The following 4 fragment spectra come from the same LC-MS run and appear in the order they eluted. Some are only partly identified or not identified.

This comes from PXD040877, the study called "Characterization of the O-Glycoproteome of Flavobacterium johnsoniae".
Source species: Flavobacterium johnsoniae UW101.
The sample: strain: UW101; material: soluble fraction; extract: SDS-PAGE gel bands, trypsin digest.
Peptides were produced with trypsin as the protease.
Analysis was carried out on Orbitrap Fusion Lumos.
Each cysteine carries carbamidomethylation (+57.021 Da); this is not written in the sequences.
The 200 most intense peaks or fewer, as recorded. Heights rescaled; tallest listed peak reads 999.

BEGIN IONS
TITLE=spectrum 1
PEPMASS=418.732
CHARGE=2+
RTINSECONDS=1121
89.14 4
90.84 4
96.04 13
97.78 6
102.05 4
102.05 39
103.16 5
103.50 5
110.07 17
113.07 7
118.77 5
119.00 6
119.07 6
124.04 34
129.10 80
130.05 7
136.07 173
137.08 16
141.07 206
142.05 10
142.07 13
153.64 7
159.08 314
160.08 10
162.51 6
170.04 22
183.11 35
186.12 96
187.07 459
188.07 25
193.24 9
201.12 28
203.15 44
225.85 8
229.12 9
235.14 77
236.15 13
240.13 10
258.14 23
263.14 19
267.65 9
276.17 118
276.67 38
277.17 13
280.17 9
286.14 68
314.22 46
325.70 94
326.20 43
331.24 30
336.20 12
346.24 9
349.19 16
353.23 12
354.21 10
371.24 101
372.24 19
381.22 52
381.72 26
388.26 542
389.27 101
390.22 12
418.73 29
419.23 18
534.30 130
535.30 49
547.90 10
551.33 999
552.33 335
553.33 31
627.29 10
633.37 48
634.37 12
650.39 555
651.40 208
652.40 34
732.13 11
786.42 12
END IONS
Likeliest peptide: GEVYGKR[Dimethyl] (90%)
Monoisotopic mass: 835.4552 Da
Matched intensity: 89%
Neutral mass: 835.449 Da
Interpreted peaks: y4 at 551.33; y5 at 650.39; y3 at 388.26; b2 at 187.07; y4 isotope at 552.33; a2 at 159.08; y5 isotope at 651.40; Imm-Y at 136.07; y4-NH3 at 534.30; y4++ at 276.17; y3-NH3 at 371.24; y3 isotope at 389.27; y1-NH3 at 186.12; y5++ at 325.70; internal VY-CO at 235.14; b3 at 286.14; y6-H2O++ at 381.22; y4-NH3 isotope at 535.30; y5-NH3 at 633.37; y2-NH3 at 314.22; y1 at 203.15; y5++ isotope at 326.20; Imm-E at 102.05; y4++ isotope at 276.67; y5 2nd isotope at 652.40; y4 2nd isotope at 553.33; y2 at 331.24; precursor++ at 418.73; internal EV-CO at 201.12; y6-H2O++ isotope at 381.72; b2 isotope at 188.07; a3 at 258.14; y3-NH3 isotope at 372.24; internal VY at 263.14; precursor++ isotope at 419.23; internal YGK at 349.19; Imm-Y isotope at 137.08; internal VY-CO isotope at 236.15; y4++ 2nd isotope at 277.17; y6++ at 390.22; y5-NH3 isotope at 634.37; a2 isotope at 160.08; y4-NH3++ at 267.65; internal EV at 229.12

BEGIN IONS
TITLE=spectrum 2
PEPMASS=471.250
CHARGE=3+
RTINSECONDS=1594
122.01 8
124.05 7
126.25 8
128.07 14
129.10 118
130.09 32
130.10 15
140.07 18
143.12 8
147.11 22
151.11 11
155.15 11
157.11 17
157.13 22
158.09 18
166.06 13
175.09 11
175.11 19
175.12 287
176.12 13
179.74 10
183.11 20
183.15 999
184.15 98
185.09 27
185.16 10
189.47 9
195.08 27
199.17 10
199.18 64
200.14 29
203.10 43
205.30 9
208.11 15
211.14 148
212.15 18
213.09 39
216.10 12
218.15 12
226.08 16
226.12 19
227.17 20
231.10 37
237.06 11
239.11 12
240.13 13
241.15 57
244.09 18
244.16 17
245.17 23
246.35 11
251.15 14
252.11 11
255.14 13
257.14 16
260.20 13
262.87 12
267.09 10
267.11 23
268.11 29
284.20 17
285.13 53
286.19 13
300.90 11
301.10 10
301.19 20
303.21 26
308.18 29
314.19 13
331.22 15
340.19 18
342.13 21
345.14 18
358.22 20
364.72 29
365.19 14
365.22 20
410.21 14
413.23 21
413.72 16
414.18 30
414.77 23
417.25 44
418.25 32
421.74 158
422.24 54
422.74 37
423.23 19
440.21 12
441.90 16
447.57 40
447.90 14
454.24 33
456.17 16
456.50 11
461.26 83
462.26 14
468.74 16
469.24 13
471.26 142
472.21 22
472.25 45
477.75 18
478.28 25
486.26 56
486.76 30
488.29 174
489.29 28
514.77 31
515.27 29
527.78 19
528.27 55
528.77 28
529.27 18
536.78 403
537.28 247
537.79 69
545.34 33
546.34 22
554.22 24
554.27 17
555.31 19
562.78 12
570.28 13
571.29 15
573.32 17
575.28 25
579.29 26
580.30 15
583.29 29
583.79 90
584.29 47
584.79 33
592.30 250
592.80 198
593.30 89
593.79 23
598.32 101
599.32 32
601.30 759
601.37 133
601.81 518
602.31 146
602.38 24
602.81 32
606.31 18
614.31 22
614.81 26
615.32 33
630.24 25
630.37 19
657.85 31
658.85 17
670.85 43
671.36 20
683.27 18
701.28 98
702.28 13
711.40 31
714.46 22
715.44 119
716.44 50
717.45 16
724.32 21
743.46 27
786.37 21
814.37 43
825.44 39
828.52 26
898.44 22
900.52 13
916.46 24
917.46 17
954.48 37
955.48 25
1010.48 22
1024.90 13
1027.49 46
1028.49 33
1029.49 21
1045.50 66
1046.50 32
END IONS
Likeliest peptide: [Delta:H(2)C(2)]-ALETENLHFRR (80%)
Neutral mass: 1410.728 Da
Interpreted peaks: a2 at 183.15; y9++ at 601.30; y9++ isotope at 601.81; y8++ at 536.78; y1 at 175.12; y9-H2O++ at 592.30; y8++ isotope at 537.28; y9-H2O++ isotope at 592.80; y6++ at 421.74; b2 at 211.14; y9++ 2nd isotope at 602.31; y4-NH3 at 598.32; a2 isotope at 184.15; y9-H2O++ 2nd isotope at 593.30; y3-NH3 at 461.26; y8++ 2nd isotope at 537.79; y7++ at 486.26; y8-NH3++ at 528.27; y6++ isotope at 422.24; internal HF at 285.13; internal ET-CO at 203.10; internal ET-H2O at 213.09; y6-NH3 at 825.44; y7-NH3 at 954.48; y6++ 2nd isotope at 422.74; internal ET at 231.10; y4-NH3 isotope at 599.32; y9++ 3rd isotope at 602.81; y5-NH3 at 711.40; y10++ at 657.85; y7++ isotope at 486.76; y5++ at 364.72; y4++ at 308.18; y8-NH3++ isotope at 528.77; y3 at 478.28; y7-NH3 isotope at 955.48; y9-H2O++ 3rd isotope at 593.79; y6-NH3++ at 413.23; y5++ isotope at 365.22; y8-H2O++ at 527.78; y1-NH3 at 158.09; b2 isotope at 212.15; y8-NH3++ 2nd isotope at 529.27; y7-NH3++ at 477.75; internal TEN at 345.14; internal EN at 244.09; b3 at 340.19; y1-H2O at 157.11; internal HF-CO at 257.14; y6-NH3++ isotope at 413.72; internal EN-H2O at 226.08; y2 at 331.22; internal NLH at 365.19; y3-NH3 isotope at 462.26; internal LH at 251.15; y1 isotope at 176.12; y2-NH3 at 314.19; internal EN-CO at 216.10

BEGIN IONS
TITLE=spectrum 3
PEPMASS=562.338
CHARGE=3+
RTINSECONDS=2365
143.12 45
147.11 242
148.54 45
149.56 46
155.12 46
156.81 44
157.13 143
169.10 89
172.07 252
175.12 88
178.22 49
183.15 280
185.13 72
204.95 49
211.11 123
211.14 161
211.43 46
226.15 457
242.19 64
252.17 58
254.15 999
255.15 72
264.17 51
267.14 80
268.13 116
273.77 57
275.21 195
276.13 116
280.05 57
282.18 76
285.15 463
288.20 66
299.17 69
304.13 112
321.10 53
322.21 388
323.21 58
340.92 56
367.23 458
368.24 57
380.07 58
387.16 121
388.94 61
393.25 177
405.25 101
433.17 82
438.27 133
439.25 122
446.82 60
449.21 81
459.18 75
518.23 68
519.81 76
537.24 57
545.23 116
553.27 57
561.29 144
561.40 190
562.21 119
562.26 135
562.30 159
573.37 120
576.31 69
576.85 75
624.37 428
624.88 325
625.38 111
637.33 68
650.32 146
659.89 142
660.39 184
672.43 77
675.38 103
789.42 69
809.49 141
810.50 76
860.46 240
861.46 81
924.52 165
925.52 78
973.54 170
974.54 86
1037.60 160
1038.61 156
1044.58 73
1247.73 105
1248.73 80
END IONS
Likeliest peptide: [Delta:H(2)C(2)]-LNLAPLLDHVNAIKK (90%)
Monoisotopic mass: 1684.0036 Da
Matched intensity: 58%
Neutral mass: 1683.992 Da
Interpreted peaks: b2 at 254.15; internal VNA at 285.15; b3 at 367.23; a2 at 226.15; y11++ at 624.37; y11++ isotope at 624.88; internal PL-CO at 183.15; y1 at 147.11; y2 at 275.21; y12++ isotope at 660.39; y8 at 924.52; internal PL at 211.14; y9 at 1037.60; y9 isotope at 1038.61; internal LA-CO at 157.13; y12++ at 659.89; y7 at 809.49; b4 at 438.27; internal PLLD at 439.25; y5 at 573.37; y11++ 2nd isotope at 625.38; y11 at 1247.73; internal PLLDHV at 675.38; y7++ at 405.25; internal AP at 169.10; y11 isotope at 1248.73; y8 isotope at 925.52; y6 at 672.43; y7 isotope at 810.50; internal LAP at 282.18; b2 isotope at 255.15; internal LA at 185.13; internal NLA at 299.17; internal PLLDH at 576.31; internal IK at 242.19; b3 isotope at 368.24

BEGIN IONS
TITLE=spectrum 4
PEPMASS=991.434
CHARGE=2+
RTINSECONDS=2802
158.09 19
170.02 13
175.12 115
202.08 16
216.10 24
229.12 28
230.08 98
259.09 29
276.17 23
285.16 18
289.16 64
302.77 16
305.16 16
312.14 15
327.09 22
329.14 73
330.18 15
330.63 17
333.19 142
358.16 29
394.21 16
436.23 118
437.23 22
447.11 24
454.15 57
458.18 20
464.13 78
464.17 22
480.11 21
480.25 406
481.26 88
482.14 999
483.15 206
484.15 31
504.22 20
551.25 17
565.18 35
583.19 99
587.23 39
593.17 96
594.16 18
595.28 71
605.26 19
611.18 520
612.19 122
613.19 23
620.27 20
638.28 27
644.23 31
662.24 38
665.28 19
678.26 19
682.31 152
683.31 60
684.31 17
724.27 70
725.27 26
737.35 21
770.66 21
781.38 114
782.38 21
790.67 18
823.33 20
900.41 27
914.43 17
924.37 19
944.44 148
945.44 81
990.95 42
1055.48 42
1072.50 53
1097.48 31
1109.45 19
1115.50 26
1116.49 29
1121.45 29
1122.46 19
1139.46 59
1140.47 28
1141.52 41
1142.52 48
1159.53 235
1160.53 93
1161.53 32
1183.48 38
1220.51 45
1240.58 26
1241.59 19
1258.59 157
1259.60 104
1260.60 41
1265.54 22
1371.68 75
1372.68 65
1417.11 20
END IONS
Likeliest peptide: NDVEEIVSQYVSDFGTR with an aluminium ion in place of three protons (+23.958 Da); the site is not settled (90%)
Neutral mass: 1980.853 Da
Interpreted peaks: b4 at 482.14; b5 at 611.18; y4 at 480.25; y10 at 1159.53; b4 isotope at 483.15; y11 at 1258.59; y6 at 682.31; y8 at 944.44; y3 at 333.19; b5 isotope at 612.19; y1 at 175.12; y7 at 781.38; y11 isotope at 1259.60; a5 at 583.19; b2 at 230.08; b5-H2O at 593.17; y10 isotope at 1160.53; y4 isotope at 481.26; y8 isotope at 945.44; b4-H2O at 464.13; y12 at 1371.68; b3 at 329.14; y5 at 595.28; b6 at 724.27; y12 isotope at 1372.68; y6 isotope at 683.31; a4 at 454.15; y9 at 1072.50; y10-H2O isotope at 1142.52; y9-NH3 at 1055.48; y10-H2O at 1141.52; y11 2nd isotope at 1260.60; b10-H2O at 1183.48; y10 2nd isotope at 1161.53; b4 2nd isotope at 484.15; b6 isotope at 725.27; y11-H2O at 1240.58; internal SQ at 216.10; y2 at 276.17; b5 2nd isotope at 613.19; y7 isotope at 782.38; b7 at 823.33; y1-NH3 at 158.09; y11-H2O isotope at 1241.59; y6-NH3 at 665.28; b5-NH3 at 594.16; y6 2nd isotope at 684.31; a2 at 202.08